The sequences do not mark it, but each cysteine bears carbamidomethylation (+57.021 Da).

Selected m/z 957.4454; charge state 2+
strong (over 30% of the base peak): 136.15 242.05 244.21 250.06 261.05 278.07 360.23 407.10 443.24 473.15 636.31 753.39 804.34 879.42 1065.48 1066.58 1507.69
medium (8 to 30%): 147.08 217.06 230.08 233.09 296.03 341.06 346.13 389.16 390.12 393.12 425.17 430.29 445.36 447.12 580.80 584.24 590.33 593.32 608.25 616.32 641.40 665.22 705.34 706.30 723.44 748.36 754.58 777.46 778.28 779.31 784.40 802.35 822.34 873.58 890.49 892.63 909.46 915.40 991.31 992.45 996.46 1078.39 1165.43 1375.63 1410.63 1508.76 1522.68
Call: NYEPSEEPFDIYSVPK (prob. 99%)
PTMs: none
Molecular formula: C88H124N18O30
Theoretical neutral mass: 1912.8731 Da
Explained intensity: 42%
From protein: Protein kinase domain-containing protein (A0A3Q7EUR6)
Protein positions: 998-1013
Measured neutral mass: 1912.876 Da
Annotated peaks:
m/z 136.15: Y immonium
m/z 147.08: y(1)
m/z 244.21: y(2)
m/z 250.06: a(2)
m/z 261.05: b(2)-NH3
m/z 278.07: b(2)
m/z 389.16: b(3)-H2O
m/z 390.12: b(3)-NH3
m/z 407.10: b(3)
m/z 430.29: y(4)
m/z 593.32: y(5)
m/z 706.30: y(6)
m/z 804.34: y(7)-NH3
m/z 1065.48: y(9)
m/z 1066.58: y(9) 13C
m/z 1410.63: y(12)
m/z 1507.69: y(13)
m/z 1508.76: y(13) 13C

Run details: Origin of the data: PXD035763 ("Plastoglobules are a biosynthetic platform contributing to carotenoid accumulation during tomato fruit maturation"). The sample was prepared from Solanum lycopersicum. Experimental condition: strain: Micro-Tom; material: fruit plastoglobules. The protein sample was treated with trypsin for digestion. Instrument | Orbitrap Exploris 480. Fragment masses are of low resolution, good to about 0.5 m/z.